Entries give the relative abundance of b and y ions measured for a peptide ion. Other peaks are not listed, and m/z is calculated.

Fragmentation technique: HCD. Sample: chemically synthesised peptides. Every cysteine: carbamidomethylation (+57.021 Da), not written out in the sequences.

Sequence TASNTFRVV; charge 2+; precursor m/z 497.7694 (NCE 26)
118.086	40	y1
173.092	460	b2
217.155	30	y2
260.124	60	b3
373.256	60	y3
374.167	20	b4
389.696	30	b7^2
411.727	30	y7^2
439.230	30	b8^2
447.246	20	y8^2
475.215	20	b5
520.324	190	y4
621.372	220	y5
735.415	240	y6
778.384	40	b7
822.447	999	y7
877.453	30	b8
893.484	70	y8

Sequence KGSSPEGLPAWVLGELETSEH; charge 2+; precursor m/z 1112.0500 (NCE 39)
156.077	999	y1
186.124	70	b2
273.156	50	b3
285.119	120	y2
360.188	70	b4
372.151	200	y3
473.199	210	y4
555.783	50	b11^2
586.283	60	b6
602.242	90	y5
605.317	30	b12^2
643.305	60	b7
715.326	90	y6
756.389	200	b8
844.368	20	y7
901.390	90	y8
924.479	90	b10
1014.474	60	y9
1110.558	70	b11
1113.542	30	y10
1209.626	40	b12
1467.711	10	y13

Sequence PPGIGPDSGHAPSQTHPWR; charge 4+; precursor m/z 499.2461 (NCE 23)
175.119	43	y1
195.113	21	b2
229.629	86	y3^2
298.159	64	y4^2
365.218	21	b4
406.204	236	y10^3
425.211	43	y11^3
454.222	999	y12^3
456.228	21	y7^2
458.251	494	y3
493.738	505	b11^2
504.754	913	y8^2
512.911	301	b16^3
524.915	64	y14^3
540.273	483	y9^2
543.922	172	y15^3
581.617	43	y16^3
585.781	21	b13^2
595.310	97	y4
600.624	193	y17^3
608.802	54	y10^2
632.975	849	y18^3
634.320	473	b7
637.313	21	y11^2
649.810	21	b14^2
680.829	54	y12^2
696.358	21	y5
700.334	107	b15^2
721.352	21	b8
768.863	21	b16^2
778.373	97	b9
786.869	43	y14^2
815.379	97	y15^2
900.432	21	y17^2
911.448	21	y7
1008.501	21	y8

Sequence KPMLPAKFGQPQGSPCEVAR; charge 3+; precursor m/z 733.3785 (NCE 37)
175.119	400	y1
226.155	110	b2
345.224	90	y3
357.195	60	b3
470.280	170	b4
550.761	120	y10^2
638.369	60	b6
731.350	509	y6
780.883	60	y14^2
818.383	130	y7
864.928	70	y16^2
875.404	480	y8
1003.463	210	y9
1100.515	999	y10
1228.574	60	y11
1285.595	210	y12
1432.664	230	y13
1560.759	80	y14